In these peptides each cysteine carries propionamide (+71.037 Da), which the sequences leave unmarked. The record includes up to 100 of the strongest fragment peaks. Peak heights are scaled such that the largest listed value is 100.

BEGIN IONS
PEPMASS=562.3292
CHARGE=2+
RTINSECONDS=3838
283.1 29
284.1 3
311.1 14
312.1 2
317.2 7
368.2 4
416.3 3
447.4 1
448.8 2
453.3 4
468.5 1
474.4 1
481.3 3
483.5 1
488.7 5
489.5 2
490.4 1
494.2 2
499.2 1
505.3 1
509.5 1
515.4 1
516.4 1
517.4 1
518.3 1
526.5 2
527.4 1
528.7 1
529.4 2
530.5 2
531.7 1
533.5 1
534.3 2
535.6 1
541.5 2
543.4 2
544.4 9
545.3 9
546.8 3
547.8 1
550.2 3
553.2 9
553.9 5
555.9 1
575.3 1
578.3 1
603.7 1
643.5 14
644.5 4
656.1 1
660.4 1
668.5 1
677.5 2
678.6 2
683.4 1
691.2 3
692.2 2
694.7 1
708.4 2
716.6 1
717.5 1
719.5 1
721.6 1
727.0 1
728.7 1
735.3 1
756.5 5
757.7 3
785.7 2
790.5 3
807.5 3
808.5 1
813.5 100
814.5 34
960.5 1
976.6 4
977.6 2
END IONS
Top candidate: FYGLNLVGLK
Chance of being right: 99%
Molecular formula: C55H86N12O13; Precursor mass error: +0.1 ppm; Neutral mass: 1122.644 Da; Residues whose order the peaks leave open: G8-L9
Fragment ions: a2 (283.1), b2 (311.1), y3 (317.2), b3 (368.2), y4 (416.3), a4 (453.3), b4 (481.3), y9^2 (488.7), y5 (529.4), parent-H2O^2 (553.2), y6 (643.5), y6 M+1 (644.5), b6 (708.4), y7 (756.5), y7 M+1 (757.7), b7-NH3 (790.5), b7 (807.5), b7 M+1 (808.5), y8 (813.5), y8 M+1 (814.5), y9 (976.6), b9 (977.6)

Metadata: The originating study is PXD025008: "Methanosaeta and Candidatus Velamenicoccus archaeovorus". Enzymatic digestion was performed using trypsin. Peptides were fragmented with CID and the spectra were recorded on LTQ Orbitrap Velos. The fragment scans are low resolution (about ±0.5 m/z).